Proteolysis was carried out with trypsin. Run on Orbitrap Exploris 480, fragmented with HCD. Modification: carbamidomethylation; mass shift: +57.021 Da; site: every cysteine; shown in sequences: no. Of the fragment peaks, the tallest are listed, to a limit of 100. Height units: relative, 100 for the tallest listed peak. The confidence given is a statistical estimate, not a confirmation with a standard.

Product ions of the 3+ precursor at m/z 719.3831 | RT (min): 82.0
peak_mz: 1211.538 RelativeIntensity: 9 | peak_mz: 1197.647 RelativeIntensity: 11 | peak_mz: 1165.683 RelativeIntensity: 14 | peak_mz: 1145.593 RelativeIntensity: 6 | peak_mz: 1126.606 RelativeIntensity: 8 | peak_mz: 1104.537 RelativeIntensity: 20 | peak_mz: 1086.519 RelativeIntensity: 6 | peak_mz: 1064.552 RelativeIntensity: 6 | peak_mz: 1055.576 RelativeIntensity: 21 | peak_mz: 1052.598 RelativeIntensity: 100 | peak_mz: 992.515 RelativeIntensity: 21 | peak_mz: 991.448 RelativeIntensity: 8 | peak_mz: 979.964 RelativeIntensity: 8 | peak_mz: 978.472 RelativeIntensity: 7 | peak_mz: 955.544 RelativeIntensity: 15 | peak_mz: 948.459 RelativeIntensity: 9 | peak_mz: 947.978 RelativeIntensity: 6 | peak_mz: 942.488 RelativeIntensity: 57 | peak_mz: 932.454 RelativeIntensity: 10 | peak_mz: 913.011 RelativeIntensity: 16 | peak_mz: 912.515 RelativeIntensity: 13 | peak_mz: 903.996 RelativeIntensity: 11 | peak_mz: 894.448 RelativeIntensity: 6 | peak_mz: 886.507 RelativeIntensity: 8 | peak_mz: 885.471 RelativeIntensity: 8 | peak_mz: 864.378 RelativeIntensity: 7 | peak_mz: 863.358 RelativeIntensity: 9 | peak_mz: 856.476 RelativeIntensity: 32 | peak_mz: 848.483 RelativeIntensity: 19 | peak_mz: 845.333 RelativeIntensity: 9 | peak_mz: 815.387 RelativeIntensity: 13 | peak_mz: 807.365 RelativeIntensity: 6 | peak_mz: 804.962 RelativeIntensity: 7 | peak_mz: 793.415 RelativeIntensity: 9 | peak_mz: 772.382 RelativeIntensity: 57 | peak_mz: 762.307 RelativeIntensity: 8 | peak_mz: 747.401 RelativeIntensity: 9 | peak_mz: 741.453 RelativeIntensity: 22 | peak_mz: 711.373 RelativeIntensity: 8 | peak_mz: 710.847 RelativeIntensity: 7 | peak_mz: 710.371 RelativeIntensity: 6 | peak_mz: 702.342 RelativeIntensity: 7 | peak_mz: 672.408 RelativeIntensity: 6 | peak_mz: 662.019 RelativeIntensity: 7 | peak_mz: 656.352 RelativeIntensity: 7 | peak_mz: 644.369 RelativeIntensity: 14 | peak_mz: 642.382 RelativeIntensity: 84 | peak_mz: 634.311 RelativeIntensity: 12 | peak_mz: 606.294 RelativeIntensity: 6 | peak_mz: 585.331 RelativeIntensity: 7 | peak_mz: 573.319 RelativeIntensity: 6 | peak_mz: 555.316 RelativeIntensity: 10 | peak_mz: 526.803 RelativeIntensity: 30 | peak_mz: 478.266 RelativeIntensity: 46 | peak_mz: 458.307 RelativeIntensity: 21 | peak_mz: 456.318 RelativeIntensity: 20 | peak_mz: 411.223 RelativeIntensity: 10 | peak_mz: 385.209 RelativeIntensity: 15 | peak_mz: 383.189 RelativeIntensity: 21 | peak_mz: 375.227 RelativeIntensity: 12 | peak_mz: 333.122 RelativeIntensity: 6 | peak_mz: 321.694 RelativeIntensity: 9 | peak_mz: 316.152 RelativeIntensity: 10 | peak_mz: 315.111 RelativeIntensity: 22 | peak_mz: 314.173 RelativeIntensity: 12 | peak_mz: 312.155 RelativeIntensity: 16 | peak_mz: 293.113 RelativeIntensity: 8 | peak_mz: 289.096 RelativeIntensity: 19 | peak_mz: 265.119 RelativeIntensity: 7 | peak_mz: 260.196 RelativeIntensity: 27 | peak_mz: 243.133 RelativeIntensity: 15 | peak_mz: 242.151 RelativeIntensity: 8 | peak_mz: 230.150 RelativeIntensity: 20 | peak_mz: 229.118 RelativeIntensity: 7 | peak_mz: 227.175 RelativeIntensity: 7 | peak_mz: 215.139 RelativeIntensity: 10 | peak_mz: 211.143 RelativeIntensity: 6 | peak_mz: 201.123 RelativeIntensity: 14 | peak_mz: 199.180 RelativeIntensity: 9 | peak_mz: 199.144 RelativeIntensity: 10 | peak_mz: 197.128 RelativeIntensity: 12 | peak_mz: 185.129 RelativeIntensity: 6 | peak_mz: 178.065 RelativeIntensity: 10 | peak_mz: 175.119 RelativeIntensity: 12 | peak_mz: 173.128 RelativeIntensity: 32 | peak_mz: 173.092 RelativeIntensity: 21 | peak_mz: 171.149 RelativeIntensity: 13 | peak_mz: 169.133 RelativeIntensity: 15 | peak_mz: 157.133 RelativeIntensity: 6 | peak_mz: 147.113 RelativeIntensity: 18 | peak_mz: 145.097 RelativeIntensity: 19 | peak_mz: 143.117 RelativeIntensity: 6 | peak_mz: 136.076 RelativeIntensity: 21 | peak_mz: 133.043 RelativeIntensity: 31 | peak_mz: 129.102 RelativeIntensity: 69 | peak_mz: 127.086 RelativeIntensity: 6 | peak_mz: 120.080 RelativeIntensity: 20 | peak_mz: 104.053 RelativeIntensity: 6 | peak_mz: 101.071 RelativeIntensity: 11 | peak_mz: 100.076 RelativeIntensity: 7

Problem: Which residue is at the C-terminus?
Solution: K (lysine).

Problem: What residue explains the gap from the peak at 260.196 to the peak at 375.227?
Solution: Measured gap 115.031 versus residue mass 115.027: a match to aspartate (D).

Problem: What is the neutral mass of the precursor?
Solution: 2155.127 Da, obtained as 3 × (m/z − 1.00728).

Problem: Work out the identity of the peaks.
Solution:
147.113: y1+ +K
260.196: y2+ +I
375.227: y3+ +D
642.382: y6+ +PGI
321.694: y6++
741.453: y7+ +V
856.476: y8+ +D
955.544: y9+ +V
1052.598: y10+ +P
526.803: y10++
1165.683: y11+ +L
804.962: y15++
848.483: y16++ +S
912.515: y17++ +Q
992.515: y18++ +C
662.019: y18+++
173.092: b2+ +AT
333.122: b3+ +C
762.307: b7+
863.358: b8+ +T
991.448: b9+ +K
1104.537: b10+ +L
129.102: y1-H2O+
903.996: y17-NH3++
315.111: b3-H2O+
1086.519: b10-H2O+
145.097: a2+
312.155: int PVD
314.173: int VDV
316.152: int DVT
411.223: int PVDV
101.071: immonium Q
133.043: immonium C(cam)
913.011: y17++ isotope

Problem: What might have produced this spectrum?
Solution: ATCQSDVTKLPVDVPGIDIK
Assignment confidence: near certain, 99%